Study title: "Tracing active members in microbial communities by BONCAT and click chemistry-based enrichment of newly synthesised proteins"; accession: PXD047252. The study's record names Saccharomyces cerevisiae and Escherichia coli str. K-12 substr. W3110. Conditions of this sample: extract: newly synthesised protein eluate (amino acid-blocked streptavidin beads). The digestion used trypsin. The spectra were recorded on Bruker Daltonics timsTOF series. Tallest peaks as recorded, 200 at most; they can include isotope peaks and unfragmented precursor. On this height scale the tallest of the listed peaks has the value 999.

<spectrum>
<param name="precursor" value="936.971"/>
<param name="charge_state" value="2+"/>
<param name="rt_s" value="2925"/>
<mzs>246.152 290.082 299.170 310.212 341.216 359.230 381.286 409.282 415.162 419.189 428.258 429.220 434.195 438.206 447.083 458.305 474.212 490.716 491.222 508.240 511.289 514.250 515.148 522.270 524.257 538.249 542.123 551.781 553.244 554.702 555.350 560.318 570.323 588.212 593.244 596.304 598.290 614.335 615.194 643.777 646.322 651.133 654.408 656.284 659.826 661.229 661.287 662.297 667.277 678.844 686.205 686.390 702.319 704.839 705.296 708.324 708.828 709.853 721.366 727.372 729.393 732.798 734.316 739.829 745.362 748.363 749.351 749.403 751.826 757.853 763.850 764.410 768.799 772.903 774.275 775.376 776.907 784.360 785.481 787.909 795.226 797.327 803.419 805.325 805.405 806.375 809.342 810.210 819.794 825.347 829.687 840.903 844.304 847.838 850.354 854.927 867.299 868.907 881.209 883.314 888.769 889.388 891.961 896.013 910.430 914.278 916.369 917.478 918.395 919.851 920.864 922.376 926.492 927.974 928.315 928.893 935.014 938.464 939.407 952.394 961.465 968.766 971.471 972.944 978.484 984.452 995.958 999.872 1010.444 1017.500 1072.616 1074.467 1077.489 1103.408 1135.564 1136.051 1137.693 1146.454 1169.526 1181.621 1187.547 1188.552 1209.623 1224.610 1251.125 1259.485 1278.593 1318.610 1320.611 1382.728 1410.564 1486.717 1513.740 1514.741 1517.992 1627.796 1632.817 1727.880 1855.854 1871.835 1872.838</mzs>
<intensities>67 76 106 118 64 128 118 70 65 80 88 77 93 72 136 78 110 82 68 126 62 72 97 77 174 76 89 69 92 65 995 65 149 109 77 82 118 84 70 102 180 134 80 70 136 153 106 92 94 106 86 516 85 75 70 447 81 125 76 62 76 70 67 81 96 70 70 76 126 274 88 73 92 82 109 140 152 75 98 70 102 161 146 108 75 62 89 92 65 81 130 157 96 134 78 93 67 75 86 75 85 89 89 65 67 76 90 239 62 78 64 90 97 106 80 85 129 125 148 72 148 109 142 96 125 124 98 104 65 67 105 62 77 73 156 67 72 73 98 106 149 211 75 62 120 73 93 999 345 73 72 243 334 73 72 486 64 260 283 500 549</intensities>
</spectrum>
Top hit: ELDWEKTDGLMPVIVQ
ID confidence: 0.45
Neutral mass: 1871.927 Da
Fragment ions:
  1318.610 b11
  555.350 y5
  686.390 y6
  1627.796 b14
  708.324 b12 2+
  757.853 b13 2+
  1188.552 b10 M+1
  1187.547 b10
  359.230 y3
  310.212 internal-PVI
  927.974 prec-H2O 2+
  1169.526 b10-H2O
  854.927 b15-H2O 2+
  708.828 b12 2+ M+1
  458.305 y4
  749.403 y13-H2O 2+
  784.360 b6-NH3
  805.405 b14-H2O 2+
  409.282 internal-PVIV
  749.351 b13-NH3 2+
  341.216 y3-H2O
  1074.467 b9